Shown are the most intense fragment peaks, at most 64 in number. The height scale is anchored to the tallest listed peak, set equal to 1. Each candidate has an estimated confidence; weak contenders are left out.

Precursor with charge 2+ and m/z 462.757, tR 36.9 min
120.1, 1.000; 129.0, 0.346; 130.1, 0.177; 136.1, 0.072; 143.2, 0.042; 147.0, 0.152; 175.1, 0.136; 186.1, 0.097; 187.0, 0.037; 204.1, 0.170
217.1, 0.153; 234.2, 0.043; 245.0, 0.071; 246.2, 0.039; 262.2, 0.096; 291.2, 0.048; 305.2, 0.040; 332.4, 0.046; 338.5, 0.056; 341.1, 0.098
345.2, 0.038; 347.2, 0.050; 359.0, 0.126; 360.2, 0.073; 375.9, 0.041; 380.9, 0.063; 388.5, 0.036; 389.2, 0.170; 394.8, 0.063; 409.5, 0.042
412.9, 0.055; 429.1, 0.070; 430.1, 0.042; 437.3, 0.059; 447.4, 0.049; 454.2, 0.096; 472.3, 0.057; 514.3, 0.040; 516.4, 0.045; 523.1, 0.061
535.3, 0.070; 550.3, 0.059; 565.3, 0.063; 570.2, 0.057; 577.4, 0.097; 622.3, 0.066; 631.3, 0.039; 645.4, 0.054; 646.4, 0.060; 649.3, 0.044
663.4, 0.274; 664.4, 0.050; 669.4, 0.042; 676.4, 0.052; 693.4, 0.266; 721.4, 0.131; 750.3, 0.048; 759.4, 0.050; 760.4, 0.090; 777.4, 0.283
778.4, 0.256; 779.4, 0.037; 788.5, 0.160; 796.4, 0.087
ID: FNFRGVGK
ID confidence: 0.99
Modifications: none | Bonds covered: 7 of 7 | Observed mass: 923.499 Da | Residues the ladder does not order: none
Assignments: y1 147.0; y2 204.1; y5 516.4; y6 663.4; y7 777.4; y7++ 389.2; b2 262.2; b4 565.3; b5 622.3; b6 721.4; b7 778.4; y1-H2O 129.0; y2-H2O 186.1; y6-NH3 646.4; y7-H2O 759.4; b2-NH3 245.0; a2 234.2; a6 693.4; b7-H2O or y7-NH3 760.4; y6 13C 664.4; b7 13C 779.4

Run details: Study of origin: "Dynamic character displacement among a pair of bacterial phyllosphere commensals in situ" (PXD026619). Species listed for the study: Rhizobium sp. Leaf68 and Sphingomonas sp. Leaf257. The digesting enzyme was trypsin. Mass spectrometer: Orbitrap Fusion. Fragmentation method: HCD. Low-resolution MS/MS; allow 0.5 m/z on fragment masses.